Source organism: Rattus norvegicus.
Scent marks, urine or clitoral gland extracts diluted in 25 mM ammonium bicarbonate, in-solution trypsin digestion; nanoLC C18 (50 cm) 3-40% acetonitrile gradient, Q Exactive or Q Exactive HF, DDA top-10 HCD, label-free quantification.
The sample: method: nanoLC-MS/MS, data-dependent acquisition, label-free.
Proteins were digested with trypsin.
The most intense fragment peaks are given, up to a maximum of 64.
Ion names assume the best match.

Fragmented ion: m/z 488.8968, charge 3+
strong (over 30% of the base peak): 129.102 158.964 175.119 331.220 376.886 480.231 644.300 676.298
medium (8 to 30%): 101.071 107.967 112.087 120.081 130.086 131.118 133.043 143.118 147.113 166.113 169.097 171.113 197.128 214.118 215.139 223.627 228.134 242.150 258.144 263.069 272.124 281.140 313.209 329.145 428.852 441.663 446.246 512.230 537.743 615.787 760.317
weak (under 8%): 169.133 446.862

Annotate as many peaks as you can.
175.12 → y1 +R
331.22 → y2 +R
166.11 → y2^2
446.25 → y3 +D
223.63 → y3^2
281.14 → y4^2 +D
676.30 → y5 +D
512.23 → y8^2 +M[Oxidation]VT
171.11 → b2 +IG
228.13 → b3 +G
313.21 → y2-H2O
760.32 → y6-NH3
480.23 → y8-CH4SO^2
143.12 → a2
214.12 → internal GGV
272.12 → internal GVD
329.15 → internal GGVD
112.09 → immonium R-NH3

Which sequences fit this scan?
{"IGGVDM[Oxidation]VTDDDRR": "99%"}

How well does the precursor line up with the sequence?
Theoretical m/z 488.8964; mass error +0.8 ppm.